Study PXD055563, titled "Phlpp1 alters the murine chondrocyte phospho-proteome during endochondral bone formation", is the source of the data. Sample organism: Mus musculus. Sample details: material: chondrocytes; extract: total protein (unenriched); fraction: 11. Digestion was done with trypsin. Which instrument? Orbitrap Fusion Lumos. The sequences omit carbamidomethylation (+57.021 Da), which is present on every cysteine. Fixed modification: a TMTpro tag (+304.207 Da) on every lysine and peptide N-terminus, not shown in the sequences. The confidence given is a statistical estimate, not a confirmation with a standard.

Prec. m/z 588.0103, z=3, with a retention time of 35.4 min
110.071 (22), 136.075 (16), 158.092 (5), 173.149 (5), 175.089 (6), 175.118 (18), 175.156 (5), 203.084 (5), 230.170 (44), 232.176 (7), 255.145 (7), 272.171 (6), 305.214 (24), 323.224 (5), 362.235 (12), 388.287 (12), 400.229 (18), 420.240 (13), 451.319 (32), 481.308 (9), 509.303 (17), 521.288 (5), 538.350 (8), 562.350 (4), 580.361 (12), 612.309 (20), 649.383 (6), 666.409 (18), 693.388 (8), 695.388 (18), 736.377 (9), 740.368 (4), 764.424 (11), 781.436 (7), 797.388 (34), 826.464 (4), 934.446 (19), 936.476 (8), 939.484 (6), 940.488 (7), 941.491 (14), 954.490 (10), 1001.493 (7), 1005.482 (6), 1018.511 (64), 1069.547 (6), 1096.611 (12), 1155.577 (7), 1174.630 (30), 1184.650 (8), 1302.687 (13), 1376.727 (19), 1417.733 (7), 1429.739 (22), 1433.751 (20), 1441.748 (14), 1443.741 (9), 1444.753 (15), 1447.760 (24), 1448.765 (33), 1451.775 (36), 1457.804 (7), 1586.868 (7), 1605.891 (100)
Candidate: DEKDQSK - good
PTMs: only the fixed ones
Mass error: +0.0 ppm
Intensity explained: 13%
Protein match: Heterochromatin protein 1-binding protein 3 (Hp1bp3, Q3TEA8)
Protein positions: 119-125
Protein's organism: Mus musculus
Precursor neutral mass: 1761.009 Da
Fragment ions: 451.319 y1, 305.214 intact tag, 666.409 y3, 420.240 b1, 1096.611 b4, 538.350 y2, 781.436 y4, 649.383 y3-NH3, 521.288 a2